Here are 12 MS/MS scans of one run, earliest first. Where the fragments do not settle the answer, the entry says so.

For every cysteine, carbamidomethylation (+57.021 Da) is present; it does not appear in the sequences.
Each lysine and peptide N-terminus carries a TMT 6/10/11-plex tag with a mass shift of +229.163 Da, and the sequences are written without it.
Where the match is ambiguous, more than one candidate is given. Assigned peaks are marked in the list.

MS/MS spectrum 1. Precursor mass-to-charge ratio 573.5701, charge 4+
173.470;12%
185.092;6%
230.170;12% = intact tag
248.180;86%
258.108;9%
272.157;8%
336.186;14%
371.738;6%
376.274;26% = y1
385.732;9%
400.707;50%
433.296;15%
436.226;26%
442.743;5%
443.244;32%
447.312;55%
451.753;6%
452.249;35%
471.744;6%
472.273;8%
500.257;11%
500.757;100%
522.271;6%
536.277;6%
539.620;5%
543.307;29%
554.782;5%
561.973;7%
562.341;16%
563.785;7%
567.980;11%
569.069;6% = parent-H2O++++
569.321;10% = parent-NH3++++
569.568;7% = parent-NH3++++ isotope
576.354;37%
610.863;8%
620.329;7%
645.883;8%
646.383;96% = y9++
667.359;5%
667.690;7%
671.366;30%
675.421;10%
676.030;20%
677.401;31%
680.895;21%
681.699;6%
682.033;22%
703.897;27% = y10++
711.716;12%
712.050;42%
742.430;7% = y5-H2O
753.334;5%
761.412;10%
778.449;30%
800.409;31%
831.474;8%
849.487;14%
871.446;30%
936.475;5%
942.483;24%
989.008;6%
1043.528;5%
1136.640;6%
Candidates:
* MLPWQDYRVITEGPK, probability 45%
Probable second peptide in the scan: ANGAQEAATTEAK, charge 3, m/z 573.98; its peaks: 447.312 y2; 472.273 b3; 543.307 b4; 576.354 y3; 671.366 b5; 677.401 y4; 778.449 y5; 800.409 b6; 849.487 y6; 871.446 b7; 942.483 b8; 1043.528 b9

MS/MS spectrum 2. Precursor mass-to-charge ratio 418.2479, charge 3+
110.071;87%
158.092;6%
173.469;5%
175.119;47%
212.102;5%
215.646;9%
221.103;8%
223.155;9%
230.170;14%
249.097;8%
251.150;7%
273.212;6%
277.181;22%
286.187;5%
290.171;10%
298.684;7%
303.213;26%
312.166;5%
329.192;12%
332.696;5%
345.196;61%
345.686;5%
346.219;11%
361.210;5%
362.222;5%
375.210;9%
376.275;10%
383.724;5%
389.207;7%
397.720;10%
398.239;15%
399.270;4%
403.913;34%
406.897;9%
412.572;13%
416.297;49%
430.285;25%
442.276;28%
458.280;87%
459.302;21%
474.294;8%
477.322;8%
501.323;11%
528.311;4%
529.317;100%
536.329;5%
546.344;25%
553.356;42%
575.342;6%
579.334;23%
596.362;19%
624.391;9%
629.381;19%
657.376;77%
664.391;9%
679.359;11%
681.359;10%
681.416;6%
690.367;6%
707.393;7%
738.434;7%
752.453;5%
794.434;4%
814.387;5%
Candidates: unidentified

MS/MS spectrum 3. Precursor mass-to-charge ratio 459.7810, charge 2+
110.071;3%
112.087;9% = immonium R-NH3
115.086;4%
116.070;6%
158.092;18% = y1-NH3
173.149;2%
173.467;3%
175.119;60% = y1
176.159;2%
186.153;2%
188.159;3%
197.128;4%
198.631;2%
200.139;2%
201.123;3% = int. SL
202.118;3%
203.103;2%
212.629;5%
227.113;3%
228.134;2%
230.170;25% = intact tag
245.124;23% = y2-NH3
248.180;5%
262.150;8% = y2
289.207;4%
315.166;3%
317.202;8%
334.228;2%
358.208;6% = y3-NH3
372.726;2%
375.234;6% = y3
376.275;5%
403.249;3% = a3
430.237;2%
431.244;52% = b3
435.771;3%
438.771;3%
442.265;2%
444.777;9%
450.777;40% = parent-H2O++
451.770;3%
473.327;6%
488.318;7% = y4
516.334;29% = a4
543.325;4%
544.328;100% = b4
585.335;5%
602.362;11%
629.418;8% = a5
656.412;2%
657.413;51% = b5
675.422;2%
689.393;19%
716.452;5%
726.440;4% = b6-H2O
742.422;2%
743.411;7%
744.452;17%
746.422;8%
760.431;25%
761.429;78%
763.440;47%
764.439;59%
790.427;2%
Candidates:
* GGSLLSR, probability 30%

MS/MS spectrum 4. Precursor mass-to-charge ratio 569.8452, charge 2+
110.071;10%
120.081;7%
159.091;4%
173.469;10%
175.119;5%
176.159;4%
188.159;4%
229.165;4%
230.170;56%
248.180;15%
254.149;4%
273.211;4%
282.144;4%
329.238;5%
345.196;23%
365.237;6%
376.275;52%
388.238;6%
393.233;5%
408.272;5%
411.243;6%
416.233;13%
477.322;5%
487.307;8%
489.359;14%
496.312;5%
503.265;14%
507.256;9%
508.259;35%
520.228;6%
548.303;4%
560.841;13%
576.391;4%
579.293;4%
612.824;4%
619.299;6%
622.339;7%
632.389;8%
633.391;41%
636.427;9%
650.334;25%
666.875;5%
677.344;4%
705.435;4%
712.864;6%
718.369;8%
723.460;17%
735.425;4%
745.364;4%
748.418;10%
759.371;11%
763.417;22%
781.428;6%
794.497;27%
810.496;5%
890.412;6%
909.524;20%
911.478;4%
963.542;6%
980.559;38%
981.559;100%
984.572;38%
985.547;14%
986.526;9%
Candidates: no peptide assigned

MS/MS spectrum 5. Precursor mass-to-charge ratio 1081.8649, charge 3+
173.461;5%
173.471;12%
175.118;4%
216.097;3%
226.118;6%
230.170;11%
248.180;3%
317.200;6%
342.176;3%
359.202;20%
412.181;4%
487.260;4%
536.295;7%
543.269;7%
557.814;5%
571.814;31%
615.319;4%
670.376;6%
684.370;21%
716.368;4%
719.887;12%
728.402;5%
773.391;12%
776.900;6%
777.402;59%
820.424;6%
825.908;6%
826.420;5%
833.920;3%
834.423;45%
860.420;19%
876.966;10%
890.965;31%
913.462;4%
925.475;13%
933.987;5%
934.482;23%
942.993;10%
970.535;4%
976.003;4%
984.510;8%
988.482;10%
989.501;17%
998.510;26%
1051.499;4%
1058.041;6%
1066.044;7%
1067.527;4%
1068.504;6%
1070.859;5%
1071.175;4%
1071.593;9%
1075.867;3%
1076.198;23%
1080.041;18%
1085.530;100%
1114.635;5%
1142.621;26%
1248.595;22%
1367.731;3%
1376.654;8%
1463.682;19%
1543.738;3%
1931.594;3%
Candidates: not identified

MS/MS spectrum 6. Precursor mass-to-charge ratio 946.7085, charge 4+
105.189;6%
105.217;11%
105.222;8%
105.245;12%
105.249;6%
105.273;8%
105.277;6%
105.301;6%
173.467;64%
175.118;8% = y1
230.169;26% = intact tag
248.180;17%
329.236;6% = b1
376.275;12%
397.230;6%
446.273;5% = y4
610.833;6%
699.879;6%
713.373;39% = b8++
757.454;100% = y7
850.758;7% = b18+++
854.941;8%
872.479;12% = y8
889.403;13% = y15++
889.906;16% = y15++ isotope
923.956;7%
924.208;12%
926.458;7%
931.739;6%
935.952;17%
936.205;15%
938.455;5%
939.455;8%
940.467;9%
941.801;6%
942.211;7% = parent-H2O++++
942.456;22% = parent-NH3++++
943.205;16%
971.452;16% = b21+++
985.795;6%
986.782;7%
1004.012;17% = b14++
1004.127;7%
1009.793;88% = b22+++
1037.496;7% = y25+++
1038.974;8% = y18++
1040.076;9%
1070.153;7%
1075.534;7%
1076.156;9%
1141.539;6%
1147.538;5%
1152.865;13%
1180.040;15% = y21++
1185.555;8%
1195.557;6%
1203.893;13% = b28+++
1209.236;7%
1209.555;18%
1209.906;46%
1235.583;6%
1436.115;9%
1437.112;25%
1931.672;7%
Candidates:
* VESESCFKPNALADREEECSDDPTITLGR, probability 90%
Modified residues: only the fixed ones | Mass error: -2.2 ppm | Explained intensity: 46% | Backbone bonds with an ion: 10 of 28 | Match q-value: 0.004

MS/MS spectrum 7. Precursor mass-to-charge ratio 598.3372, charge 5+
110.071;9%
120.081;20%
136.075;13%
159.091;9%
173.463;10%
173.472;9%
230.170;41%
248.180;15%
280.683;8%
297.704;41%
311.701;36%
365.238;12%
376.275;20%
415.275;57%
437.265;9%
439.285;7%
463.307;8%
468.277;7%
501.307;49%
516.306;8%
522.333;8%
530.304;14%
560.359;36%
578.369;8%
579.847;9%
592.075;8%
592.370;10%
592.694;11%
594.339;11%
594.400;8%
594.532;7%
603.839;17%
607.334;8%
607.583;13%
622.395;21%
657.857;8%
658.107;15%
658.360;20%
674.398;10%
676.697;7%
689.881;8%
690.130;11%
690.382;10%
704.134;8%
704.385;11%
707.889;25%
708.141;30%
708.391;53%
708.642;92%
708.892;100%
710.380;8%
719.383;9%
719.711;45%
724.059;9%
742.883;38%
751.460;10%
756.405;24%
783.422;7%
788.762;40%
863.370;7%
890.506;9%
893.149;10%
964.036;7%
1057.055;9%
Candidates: not identified

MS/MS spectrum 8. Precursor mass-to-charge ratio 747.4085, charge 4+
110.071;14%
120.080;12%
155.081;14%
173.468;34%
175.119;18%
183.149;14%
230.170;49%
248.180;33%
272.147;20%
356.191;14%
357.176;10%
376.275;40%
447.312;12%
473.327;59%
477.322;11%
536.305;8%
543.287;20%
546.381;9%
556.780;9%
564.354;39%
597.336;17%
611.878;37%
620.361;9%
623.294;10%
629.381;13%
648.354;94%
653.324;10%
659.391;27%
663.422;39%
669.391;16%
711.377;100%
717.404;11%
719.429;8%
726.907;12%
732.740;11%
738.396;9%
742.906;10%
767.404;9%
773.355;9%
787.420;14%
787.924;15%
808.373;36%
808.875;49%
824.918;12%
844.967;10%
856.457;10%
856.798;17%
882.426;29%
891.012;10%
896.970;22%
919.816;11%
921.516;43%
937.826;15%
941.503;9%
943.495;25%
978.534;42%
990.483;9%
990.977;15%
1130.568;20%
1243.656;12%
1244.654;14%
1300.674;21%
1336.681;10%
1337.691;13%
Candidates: unidentified

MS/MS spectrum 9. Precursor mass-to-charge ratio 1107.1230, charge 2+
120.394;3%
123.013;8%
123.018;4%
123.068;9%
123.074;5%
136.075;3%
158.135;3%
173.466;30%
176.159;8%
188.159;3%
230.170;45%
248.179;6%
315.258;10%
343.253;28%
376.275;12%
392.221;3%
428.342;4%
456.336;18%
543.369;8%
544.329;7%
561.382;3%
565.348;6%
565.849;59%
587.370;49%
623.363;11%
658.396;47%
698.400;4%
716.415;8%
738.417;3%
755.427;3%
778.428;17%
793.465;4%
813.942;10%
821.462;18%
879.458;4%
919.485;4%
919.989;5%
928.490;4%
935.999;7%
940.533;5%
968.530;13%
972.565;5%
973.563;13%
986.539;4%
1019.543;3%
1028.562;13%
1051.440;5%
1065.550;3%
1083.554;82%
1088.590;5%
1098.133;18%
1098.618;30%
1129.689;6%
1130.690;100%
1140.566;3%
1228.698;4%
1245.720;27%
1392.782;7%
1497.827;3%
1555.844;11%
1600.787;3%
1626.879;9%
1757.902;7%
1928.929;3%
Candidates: unknown

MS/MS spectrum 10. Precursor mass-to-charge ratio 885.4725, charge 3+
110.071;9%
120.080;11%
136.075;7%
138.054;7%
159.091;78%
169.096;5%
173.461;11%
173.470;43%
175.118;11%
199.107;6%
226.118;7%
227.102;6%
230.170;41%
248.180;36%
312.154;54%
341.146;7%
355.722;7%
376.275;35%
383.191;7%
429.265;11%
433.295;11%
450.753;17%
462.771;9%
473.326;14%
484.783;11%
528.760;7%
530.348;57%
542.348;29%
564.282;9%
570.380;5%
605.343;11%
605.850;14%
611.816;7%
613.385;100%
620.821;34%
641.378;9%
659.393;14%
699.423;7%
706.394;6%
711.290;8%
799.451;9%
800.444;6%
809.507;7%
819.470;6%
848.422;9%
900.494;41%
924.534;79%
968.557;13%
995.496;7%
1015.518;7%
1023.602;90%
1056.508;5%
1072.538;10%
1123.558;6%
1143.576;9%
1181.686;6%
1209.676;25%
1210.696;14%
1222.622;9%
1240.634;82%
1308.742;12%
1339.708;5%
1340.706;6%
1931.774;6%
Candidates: unidentified

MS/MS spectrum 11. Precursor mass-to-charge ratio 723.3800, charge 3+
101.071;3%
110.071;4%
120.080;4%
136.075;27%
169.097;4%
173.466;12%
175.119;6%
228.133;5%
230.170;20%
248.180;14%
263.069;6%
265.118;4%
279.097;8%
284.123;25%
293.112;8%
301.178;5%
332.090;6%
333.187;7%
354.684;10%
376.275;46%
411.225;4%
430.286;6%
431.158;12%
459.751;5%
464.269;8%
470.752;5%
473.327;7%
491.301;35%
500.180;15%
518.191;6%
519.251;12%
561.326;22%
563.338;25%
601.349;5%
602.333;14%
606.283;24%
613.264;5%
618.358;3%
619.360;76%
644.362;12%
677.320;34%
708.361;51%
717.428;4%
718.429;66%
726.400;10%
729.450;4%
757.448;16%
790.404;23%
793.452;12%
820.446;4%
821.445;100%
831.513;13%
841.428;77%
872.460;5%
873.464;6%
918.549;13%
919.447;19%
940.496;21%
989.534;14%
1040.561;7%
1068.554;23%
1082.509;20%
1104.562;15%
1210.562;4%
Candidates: unknown

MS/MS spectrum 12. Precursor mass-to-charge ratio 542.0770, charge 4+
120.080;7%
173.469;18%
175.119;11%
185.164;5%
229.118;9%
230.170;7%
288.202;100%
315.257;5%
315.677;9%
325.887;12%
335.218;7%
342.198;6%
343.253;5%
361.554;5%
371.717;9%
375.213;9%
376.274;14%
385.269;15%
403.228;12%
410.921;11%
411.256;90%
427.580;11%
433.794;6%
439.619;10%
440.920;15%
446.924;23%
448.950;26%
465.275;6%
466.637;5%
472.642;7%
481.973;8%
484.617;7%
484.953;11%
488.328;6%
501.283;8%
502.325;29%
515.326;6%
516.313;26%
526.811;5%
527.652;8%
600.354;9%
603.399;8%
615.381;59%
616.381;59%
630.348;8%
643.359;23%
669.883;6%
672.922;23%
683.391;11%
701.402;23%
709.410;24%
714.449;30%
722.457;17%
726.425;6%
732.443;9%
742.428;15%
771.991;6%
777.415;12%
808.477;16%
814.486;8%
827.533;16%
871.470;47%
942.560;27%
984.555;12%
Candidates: no confident match
A peptide near this m/z would explain some peaks: EAAVTIVGLINHR, charge 3, m/z 541.32; its peaks: 175.119 y1; 501.283 b3; 600.354 b4; 701.402 b5; 709.410 y6; 808.477 y7; 814.486 b6

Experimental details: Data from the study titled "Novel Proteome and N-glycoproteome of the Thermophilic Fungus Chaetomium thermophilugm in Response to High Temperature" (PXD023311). Source species: Thermochaetoides thermophila. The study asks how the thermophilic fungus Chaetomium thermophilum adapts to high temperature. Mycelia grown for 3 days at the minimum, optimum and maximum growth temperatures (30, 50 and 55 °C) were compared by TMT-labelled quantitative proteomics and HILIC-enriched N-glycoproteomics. Recorded for this sample: strain: CGMCC 3.17990; material: mycelium; medium: CCM medium; time: 3 days growth; temperature: 30, 50 and 55 °C mixed in one TMT set; fraction: 5. The peptides result from digestion with trypsin. Instrument = Q Exactive Plus; fragmentation = HCD.